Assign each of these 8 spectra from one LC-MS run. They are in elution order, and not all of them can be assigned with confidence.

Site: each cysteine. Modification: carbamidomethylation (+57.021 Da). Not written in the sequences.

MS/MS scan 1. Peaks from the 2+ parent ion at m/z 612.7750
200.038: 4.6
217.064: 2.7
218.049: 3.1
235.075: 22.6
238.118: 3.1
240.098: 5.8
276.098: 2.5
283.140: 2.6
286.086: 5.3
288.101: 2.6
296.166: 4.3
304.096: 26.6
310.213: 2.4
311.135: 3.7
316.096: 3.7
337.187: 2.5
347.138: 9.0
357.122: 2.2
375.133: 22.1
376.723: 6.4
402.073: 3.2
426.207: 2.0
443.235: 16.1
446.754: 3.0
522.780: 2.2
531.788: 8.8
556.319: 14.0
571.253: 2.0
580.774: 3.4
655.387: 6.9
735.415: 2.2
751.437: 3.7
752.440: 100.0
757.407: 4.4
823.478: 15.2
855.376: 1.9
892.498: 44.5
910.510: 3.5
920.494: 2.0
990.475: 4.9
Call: SM[Oxidation]S[Phospho]APVIFDR[Label:13C(6)]
Conf.: secure
Also possible: n/a
Precursor mass error: +0.1 ppm; Protein's organism: Homo sapiens
Interpreted peaks:
200.038: 4.6 unassigned
217.064: 2.7 b2-H2O
218.049: 3.1 unassigned
235.075: 22.6 b2
238.118: 3.1 unassigned
240.098: 5.8 unassigned
276.098: 2.5 unassigned
283.140: 2.6 unassigned
286.086: 5.3 unassigned
288.101: 2.6 unassigned
296.166: 4.3 y2
304.096: 26.6 b3-H3PO4
310.213: 2.4 PVI internal
311.135: 3.7 unassigned
316.096: 3.7 unassigned
337.187: 2.5 unassigned
347.138: 9.0 unassigned
357.122: 2.2 unassigned
375.133: 22.1 b4-H3PO4
376.723: 6.4 y6^2
402.073: 3.2 b3
426.207: 2.0 y3-NH3
443.235: 16.1 y3
446.754: 3.0 y8-H3PO4^2
522.780: 2.2 unassigned
531.788: 8.8 unassigned
556.319: 14.0 y4
571.253: 2.0 b6-H3PO4
580.774: 3.4 precursor-CH4SO^2
655.387: 6.9 y5
735.415: 2.2 y6-NH3
751.437: 3.7 unassigned
752.440: 100.0 y6
757.407: 4.4 unassigned
823.478: 15.2 y7
855.376: 1.9 unassigned
892.498: 44.5 y8-H3PO4
910.510: 3.5 unassigned
920.494: 2.0 unassigned
990.475: 4.9 y8

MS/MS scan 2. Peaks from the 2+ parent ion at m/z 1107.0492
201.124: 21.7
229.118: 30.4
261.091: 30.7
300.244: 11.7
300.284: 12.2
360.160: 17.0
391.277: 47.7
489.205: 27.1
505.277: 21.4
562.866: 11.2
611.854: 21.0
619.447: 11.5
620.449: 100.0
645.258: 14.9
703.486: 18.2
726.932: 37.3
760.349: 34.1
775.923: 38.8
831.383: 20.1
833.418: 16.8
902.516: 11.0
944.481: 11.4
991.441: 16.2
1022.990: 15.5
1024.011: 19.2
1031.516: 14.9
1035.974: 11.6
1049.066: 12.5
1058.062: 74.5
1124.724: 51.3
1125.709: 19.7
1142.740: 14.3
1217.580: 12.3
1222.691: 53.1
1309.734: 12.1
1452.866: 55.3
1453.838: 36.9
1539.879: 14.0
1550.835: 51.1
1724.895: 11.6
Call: DIMESSPGSSPPNLT[Phospho]PK[Label:2H(4)]PLR[Label:13C(6)]
Conf.: secure
Also possible: n/a
Precursor mass error: -0.3 ppm; Protein's organism: Homo sapiens
Interpreted peaks:
201.124: 21.7 a2
229.118: 30.4 b2
261.091: 30.7 ME internal
300.244: 11.7 unassigned
300.284: 12.2 unassigned
360.160: 17.0 b3
391.277: 47.7 y3
489.205: 27.1 b4
505.277: 21.4 unassigned
562.866: 11.2 y10-H3PO4^2
611.854: 21.0 y10^2
619.447: 11.5 unassigned
620.449: 100.0 y5
645.258: 14.9 b6-H2O
703.486: 18.2 y6-H3PO4
726.932: 37.3 y14-H3PO4^2
760.349: 34.1 unassigned
775.923: 38.8 y14^2
831.383: 20.1 unassigned
833.418: 16.8 unassigned
902.516: 11.0 unassigned
944.481: 11.4 unassigned
991.441: 16.2 unassigned
1022.990: 15.5 unassigned
1024.011: 19.2 unassigned
1031.516: 14.9 unassigned
1035.974: 11.6 unassigned
1049.066: 12.5 unassigned
1058.062: 74.5 precursor-H3PO4^2
1124.724: 51.3 y10-H3PO4
1125.709: 19.7 unassigned
1142.740: 14.3 unassigned
1217.580: 12.3 unassigned
1222.691: 53.1 y10
1309.734: 12.1 y11
1452.866: 55.3 y14-H3PO4
1453.838: 36.9 unassigned
1539.879: 14.0 y15-H3PO4
1550.835: 51.1 y14
1724.895: 11.6 y16

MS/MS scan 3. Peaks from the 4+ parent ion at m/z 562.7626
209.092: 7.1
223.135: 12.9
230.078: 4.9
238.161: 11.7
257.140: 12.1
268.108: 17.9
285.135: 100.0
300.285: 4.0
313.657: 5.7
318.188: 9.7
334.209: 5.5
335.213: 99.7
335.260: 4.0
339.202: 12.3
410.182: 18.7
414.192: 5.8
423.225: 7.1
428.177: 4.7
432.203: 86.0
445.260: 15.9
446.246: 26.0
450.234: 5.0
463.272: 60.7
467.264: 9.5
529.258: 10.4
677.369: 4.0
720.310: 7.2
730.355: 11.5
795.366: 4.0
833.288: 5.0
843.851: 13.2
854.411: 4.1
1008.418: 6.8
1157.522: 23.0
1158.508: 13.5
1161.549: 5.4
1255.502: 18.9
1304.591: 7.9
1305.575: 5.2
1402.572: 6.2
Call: FHFPPLDTHS[Phospho]PTNDVQPGR[Label:13C(6)]
Conf.: favoured
Also possible: FHFPPLDTHSPT[Phospho]NDVQPGR[Label:13C(6)] (outside chance); FHFPPLDT[Phospho]HSPTNDVQPGR[Label:13C(6)] (outside chance)
These differ only in where the modification sits.
Protein's organism: Homo sapiens
Interpreted peaks for the leading candidate:
209.092: 7.1 unassigned
223.135: 12.9 unassigned
230.078: 4.9 ND internal
238.161: 11.7 y2
257.140: 12.1 a2
268.108: 17.9 unassigned
285.135: 100.0 b2
300.285: 4.0 unassigned
313.657: 5.7 b5^2
318.188: 9.7 y3-NH3
334.209: 5.5 unassigned
335.213: 99.7 y3
335.260: 4.0 unassigned
339.202: 12.3 unassigned
410.182: 18.7 unassigned
414.192: 5.8 b3-H2O
423.225: 7.1 PPLD internal
428.177: 4.7 PTND internal
432.203: 86.0 b3
445.260: 15.9 y4-H2O
446.246: 26.0 y4-NH3
450.234: 5.0 unassigned
463.272: 60.7 y4
467.264: 9.5 unassigned
529.258: 10.4 b4
677.369: 4.0 y6
720.310: 7.2 b12-H2O^2
730.355: 11.5 unassigned
795.366: 4.0 unassigned
833.288: 5.0 unassigned
843.851: 13.2 b14^2
854.411: 4.1 unassigned
1008.418: 6.8 unassigned
1157.522: 23.0 unassigned
1158.508: 13.5 unassigned
1161.549: 5.4 b10-H3PO4
1255.502: 18.9 unassigned
1304.591: 7.9 unassigned
1305.575: 5.2 unassigned
1402.572: 6.2 unassigned

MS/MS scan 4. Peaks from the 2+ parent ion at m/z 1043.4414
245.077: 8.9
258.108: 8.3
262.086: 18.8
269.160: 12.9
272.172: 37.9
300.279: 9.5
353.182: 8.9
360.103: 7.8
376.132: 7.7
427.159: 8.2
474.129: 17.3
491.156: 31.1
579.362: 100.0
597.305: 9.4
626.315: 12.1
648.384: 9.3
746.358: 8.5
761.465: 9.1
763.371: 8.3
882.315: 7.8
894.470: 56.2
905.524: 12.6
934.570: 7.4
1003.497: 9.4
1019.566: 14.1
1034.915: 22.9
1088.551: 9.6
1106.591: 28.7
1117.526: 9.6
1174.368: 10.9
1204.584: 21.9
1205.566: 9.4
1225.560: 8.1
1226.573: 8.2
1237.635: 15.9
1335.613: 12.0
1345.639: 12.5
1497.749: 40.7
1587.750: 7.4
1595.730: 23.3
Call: M[Oxidation]NNDPYMSNGSLS[Phospho]PPIPR
Conf.: secure
Also possible: n/a
Precursor mass error: -0.7 ppm; Protein's organism: Homo sapiens
Interpreted peaks:
245.077: 8.9 unassigned
258.108: 8.3 unassigned
262.086: 18.8 b2
269.160: 12.9 unassigned
272.172: 37.9 y2
300.279: 9.5 unassigned
353.182: 8.9 unassigned
360.103: 7.8 unassigned
376.132: 7.7 b3
427.159: 8.2 b4-CH4SO
474.129: 17.3 b4-NH3
491.156: 31.1 b4
579.362: 100.0 y5
597.305: 9.4 unassigned
626.315: 12.1 unassigned
648.384: 9.3 y6-H3PO4
746.358: 8.5 y6
761.465: 9.1 y7-H3PO4
763.371: 8.3 unassigned
882.315: 7.8 b7
894.470: 56.2 unassigned
905.524: 12.6 y9-H3PO4
934.570: 7.4 unassigned
1003.497: 9.4 y9
1019.566: 14.1 y10-H3PO4
1034.915: 22.9 unassigned
1088.551: 9.6 unassigned
1106.591: 28.7 y11-H3PO4
1117.526: 9.6 unassigned
1174.368: 10.9 unassigned
1204.584: 21.9 y11
1205.566: 9.4 unassigned
1225.560: 8.1 unassigned
1226.573: 8.2 unassigned
1237.635: 15.9 y12-H3PO4
1335.613: 12.0 y12
1345.639: 12.5 unassigned
1497.749: 40.7 y14-H3PO4
1587.750: 7.4 unassigned
1595.730: 23.3 y14

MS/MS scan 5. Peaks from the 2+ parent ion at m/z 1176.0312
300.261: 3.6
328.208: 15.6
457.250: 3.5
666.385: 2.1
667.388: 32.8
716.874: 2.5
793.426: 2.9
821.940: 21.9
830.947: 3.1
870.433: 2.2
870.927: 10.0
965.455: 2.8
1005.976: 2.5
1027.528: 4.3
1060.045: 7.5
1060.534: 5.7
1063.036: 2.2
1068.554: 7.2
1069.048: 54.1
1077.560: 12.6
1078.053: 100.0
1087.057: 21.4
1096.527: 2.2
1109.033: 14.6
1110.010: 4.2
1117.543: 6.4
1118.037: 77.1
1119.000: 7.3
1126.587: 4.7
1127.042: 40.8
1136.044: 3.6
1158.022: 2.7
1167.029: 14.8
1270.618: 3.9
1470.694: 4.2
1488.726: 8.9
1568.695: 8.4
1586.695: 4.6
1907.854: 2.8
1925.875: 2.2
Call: ELSNS[Phospho]PLR[Label:13C(6)]ENSFGS[Phospho]PLEFR[Label:13C(6)]
Conf.: probable
Also possible: ELS[Phospho]NSPLR[Label:13C(6)]ENSFGS[Phospho]PLEFR[Label:13C(6)] (outside chance)
These differ only in where the modification sits.
Precursor mass error: +1.9 ppm; Protein's organism: Homo sapiens
Interpreted peaks for the leading candidate:
300.261: 3.6 unassigned
328.208: 15.6 y2
457.250: 3.5 y3
666.385: 2.1 unassigned
667.388: 32.8 y5
716.874: 2.5 y12-H3PO4^2
793.426: 2.9 y7-H3PO4
821.940: 21.9 y14-H3PO4^2
830.947: 3.1 unassigned
870.433: 2.2 unassigned
870.927: 10.0 y14^2
965.455: 2.8 b8-H2O
1005.976: 2.5 y17-H3PO4^2
1027.528: 4.3 y9-H3PO4
1060.045: 7.5 unassigned
1060.534: 5.7 unassigned
1063.036: 2.2 unassigned
1068.554: 7.2 unassigned
1069.048: 54.1 unassigned
1077.560: 12.6 unassigned
1078.053: 100.0 unassigned
1087.057: 21.4 unassigned
1096.527: 2.2 unassigned
1109.033: 14.6 unassigned
1110.010: 4.2 unassigned
1117.543: 6.4 unassigned
1118.037: 77.1 unassigned
1119.000: 7.3 unassigned
1126.587: 4.7 unassigned
1127.042: 40.8 precursor-H3PO4^2
1136.044: 3.6 unassigned
1158.022: 2.7 unassigned
1167.029: 14.8 precursor-H2O^2
1270.618: 3.9 y11-H3PO4
1470.694: 4.2 unassigned
1488.726: 8.9 unassigned
1568.695: 8.4 unassigned
1586.695: 4.6 b14-H3PO4
1907.854: 2.8 y15
1925.875: 2.2 b17-H3PO4

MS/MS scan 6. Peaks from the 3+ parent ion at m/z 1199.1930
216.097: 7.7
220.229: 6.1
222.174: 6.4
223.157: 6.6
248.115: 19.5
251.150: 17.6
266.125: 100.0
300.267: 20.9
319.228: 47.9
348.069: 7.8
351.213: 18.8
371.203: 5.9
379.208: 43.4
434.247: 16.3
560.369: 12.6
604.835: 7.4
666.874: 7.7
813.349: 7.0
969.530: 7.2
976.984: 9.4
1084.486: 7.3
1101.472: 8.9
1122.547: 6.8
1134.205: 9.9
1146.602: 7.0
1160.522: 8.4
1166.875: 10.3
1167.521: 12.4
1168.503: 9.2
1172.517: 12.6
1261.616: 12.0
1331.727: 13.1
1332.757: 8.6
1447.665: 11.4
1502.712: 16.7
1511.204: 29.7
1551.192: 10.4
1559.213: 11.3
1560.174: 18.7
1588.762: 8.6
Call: GAHLPGSVLHAS[Phospho]VLCEDS[Phospho]GTGEDNDDLELQPAK[Label:2H(4)]
Conf.: uncertain
Also possible: GAHLPGSVLHAS[Phospho]VLCEDSGT[Phospho]GEDNDDLELQPAK[Label:2H(4)] (outside chance); GAHLPGS[Phospho]VLHASVLCEDS[Phospho]GTGEDNDDLELQPAK[Label:2H(4)] (outside chance)
These differ only in where the modification sits.
Interpreted peaks for the leading candidate:
216.097: 7.7 GTG internal
220.229: 6.1 unassigned
222.174: 6.4 y2
223.157: 6.6 HL-CO internal
248.115: 19.5 b3-H2O
251.150: 17.6 HL internal
266.125: 100.0 b3
300.267: 20.9 unassigned
319.228: 47.9 y3
348.069: 7.8 unassigned
351.213: 18.8 a4
371.203: 5.9 unassigned
379.208: 43.4 b4
434.247: 16.3 unassigned
560.369: 12.6 y5
604.835: 7.4 b13-H3PO4^2
666.874: 7.7 unassigned
813.349: 7.0 unassigned
969.530: 7.2 b10
976.984: 9.4 unassigned
1084.486: 7.3 unassigned
1101.472: 8.9 unassigned
1122.547: 6.8 unassigned
1134.205: 9.9 unassigned
1146.602: 7.0 y10
1160.522: 8.4 unassigned
1166.875: 10.3 unassigned
1167.521: 12.4 unassigned
1168.503: 9.2 unassigned
1172.517: 12.6 unassigned
1261.616: 12.0 y11
1331.727: 13.1 unassigned
1332.757: 8.6 unassigned
1447.665: 11.4 y13
1502.712: 16.7 unassigned
1511.204: 29.7 unassigned
1551.192: 10.4 unassigned
1559.213: 11.3 unassigned
1560.174: 18.7 y29-H3PO4^2
1588.762: 8.6 unassigned

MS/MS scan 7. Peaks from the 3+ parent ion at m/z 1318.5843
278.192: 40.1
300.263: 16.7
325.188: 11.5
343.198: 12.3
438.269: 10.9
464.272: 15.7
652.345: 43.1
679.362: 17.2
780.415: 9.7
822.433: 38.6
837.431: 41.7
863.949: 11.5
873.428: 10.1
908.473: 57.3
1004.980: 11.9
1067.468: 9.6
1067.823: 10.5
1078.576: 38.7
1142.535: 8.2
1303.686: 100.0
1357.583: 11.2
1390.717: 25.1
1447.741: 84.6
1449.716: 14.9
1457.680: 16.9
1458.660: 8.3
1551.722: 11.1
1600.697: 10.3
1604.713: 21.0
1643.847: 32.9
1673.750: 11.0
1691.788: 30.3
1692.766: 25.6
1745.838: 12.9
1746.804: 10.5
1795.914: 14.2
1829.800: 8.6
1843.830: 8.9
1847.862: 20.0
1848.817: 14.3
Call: ALASIYSPDHSSNNFSSS[Phospho]PST[Phospho]PVGSPQGLAGTSQWPR[Label:13C(6)]
Conf.: uncertain
Also possible: ALASIYSPDHSSNNFSSS[Phospho]PS[Phospho]TPVGSPQGLAGTSQWPR[Label:13C(6)] (outside chance); ALASIYSPDHSSNNFSS[Phospho]SPST[Phospho]PVGSPQGLAGTSQWPR[Label:13C(6)] (outside chance); ALASIYSPDHSSNNFS[Phospho]SSPST[Phospho]PVGSPQGLAGTSQWPR[Label:13C(6)] (outside chance)
These differ only in where the modification sits.
Interpreted peaks for the leading candidate:
278.192: 40.1 y2
300.263: 16.7 unassigned
325.188: 11.5 b4-H2O
343.198: 12.3 b4
438.269: 10.9 b5-H2O
464.272: 15.7 y3
652.345: 43.1 y12^2
679.362: 17.2 y5
780.415: 9.7 y6
822.433: 38.6 y16^2
837.431: 41.7 y7
863.949: 11.5 y17-H3PO4^2
873.428: 10.1 unassigned
908.473: 57.3 y8
1004.980: 11.9 y19^2
1067.468: 9.6 unassigned
1067.823: 10.5 unassigned
1078.576: 38.7 y10
1142.535: 8.2 unassigned
1303.686: 100.0 y12
1357.583: 11.2 unassigned
1390.717: 25.1 y13
1447.741: 84.6 y14
1449.716: 14.9 unassigned
1457.680: 16.9 b14
1458.660: 8.3 unassigned
1551.722: 11.1 unassigned
1600.697: 10.3 unassigned
1604.713: 21.0 unassigned
1643.847: 32.9 y16
1673.750: 11.0 b16-H2O
1691.788: 30.3 unassigned
1692.766: 25.6 unassigned
1745.838: 12.9 unassigned
1746.804: 10.5 unassigned
1795.914: 14.2 unassigned
1829.800: 8.6 b35-H2O^2
1843.830: 8.9 unassigned
1847.862: 20.0 unassigned
1848.817: 14.3 unassigned

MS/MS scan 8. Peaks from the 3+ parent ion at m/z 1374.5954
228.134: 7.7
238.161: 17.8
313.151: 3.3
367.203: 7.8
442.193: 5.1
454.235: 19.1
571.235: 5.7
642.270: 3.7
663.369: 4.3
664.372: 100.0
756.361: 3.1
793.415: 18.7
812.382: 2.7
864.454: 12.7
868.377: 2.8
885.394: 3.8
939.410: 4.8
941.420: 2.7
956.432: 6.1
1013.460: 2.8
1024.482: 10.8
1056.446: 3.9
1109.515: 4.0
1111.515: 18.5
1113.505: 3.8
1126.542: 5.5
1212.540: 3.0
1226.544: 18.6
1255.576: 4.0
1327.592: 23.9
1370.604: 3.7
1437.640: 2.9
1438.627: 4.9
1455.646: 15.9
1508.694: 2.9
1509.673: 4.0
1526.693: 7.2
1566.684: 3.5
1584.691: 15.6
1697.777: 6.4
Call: NLSPSQEEAGLEDGVSGEIS[Phospho]DTELEQTDSCAEPLSEGR[Label:13C(6)]
Conf.: uncertain
Also possible: NLSPSQEEAGLEDGVS[Phospho]GEISDTELEQTDSCAEPLSEGR[Label:13C(6)] (outside chance); NLSPSQEEAGLEDGVSGEISDT[Phospho]ELEQTDSCAEPLSEGR[Label:13C(6)] (outside chance)
These differ only in where the modification sits.
Protein's organism: Homo sapiens
Interpreted peaks for the leading candidate:
228.134: 7.7 b2
238.161: 17.8 y2
313.151: 3.3 PSQ internal
367.203: 7.8 y3
442.193: 5.1 PSQE internal
454.235: 19.1 y4
571.235: 5.7 PSQEE internal
642.270: 3.7 PSQEEA internal
663.369: 4.3 unassigned
664.372: 100.0 y6
756.361: 3.1 unassigned
793.415: 18.7 y7
812.382: 2.7 unassigned
864.454: 12.7 y8
868.377: 2.8 b8-NH3
885.394: 3.8 b8
939.410: 4.8 b9-NH3
941.420: 2.7 unassigned
956.432: 6.1 b9
1013.460: 2.8 b10
1024.482: 10.8 y9
1056.446: 3.9 unassigned
1109.515: 4.0 b11-NH3
1111.515: 18.5 y10
1113.505: 3.8 unassigned
1126.542: 5.5 b11
1212.540: 3.0 unassigned
1226.544: 18.6 y11
1255.576: 4.0 b12
1327.592: 23.9 y12
1370.604: 3.7 b13
1437.640: 2.9 y13-H2O
1438.627: 4.9 y13-NH3
1455.646: 15.9 y13
1508.694: 2.9 b15-H2O
1509.673: 4.0 b15-NH3
1526.693: 7.2 b15
1566.684: 3.5 y14-H2O
1584.691: 15.6 y14
1697.777: 6.4 y15

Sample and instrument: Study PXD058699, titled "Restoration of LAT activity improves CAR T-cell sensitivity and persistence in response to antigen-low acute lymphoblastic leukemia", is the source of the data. The sample comes from Homo sapiens. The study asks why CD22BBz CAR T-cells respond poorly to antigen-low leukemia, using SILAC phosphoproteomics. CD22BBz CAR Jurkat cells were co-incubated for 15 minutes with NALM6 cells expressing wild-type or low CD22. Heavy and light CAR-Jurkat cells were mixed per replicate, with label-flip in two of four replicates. The sample: strain: Jurkat (CD22BBz CAR clone) co-incubated with NALM6; material: cells; time: 15 min co-incubation; extract: phosphopeptides (TiO2 and Fe-NTA enrichment); fraction: high pH fraction 5. Enzymatic digestion was performed using trypsin. Tandem mass spectra were obtained on Q Exactive HF-X by means of HCD fragmentation.